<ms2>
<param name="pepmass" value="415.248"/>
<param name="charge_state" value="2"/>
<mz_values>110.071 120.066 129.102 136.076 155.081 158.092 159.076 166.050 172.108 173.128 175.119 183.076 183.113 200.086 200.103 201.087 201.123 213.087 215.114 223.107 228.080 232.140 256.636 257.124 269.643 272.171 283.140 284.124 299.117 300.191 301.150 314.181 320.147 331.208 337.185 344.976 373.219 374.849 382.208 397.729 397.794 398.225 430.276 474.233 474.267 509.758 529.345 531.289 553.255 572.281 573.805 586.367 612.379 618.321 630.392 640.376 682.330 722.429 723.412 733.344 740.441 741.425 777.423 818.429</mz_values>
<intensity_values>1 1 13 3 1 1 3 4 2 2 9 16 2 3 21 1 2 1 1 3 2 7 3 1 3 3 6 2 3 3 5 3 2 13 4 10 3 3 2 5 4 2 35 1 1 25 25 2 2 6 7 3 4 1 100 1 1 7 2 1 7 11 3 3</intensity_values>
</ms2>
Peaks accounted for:
175.119  y1 +R
232.140  y2 +G
331.208  y3 +V
430.276  y4 +V
529.345  y5 +V
630.392  y6 +T
200.103  b2 +AQ
301.150  b3 +T
158.092  y1-NH3
215.114  y2-NH3
314.181  y3-NH3
612.379  y6-H2O
740.441  y7-H2O
741.425  y7-NH3
183.076  b2-NH3
283.140  b3-H2O
284.124  b3-NH3
382.208  b4-H2O
172.108  a2
173.128  internal-TV-CO
183.113  internal-TV-H2O
201.123  internal-TV
300.191  internal-TVV
Proposed peptide: AQTVVVGR (confidence 99%)
Mods: none
Molecular formula: C35H64N12O11
Matched intensity: 66%
Organism: Homo sapiens
Observed mass: 828.481 Da

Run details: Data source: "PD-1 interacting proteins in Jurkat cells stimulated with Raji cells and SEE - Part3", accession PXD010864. The sample material stems from Homo sapiens. Sample details: strain: Jurkat T cells with Raji B cells; material: cell lysate; extract: Strep-Tactin affinity purification of PD-1 complexes. Digestion: trypsin. Acquired on Orbitrap Fusion Lumos. Peaks come from MaxQuant's processed lists, in which most multiply charged fragments are given as 1+.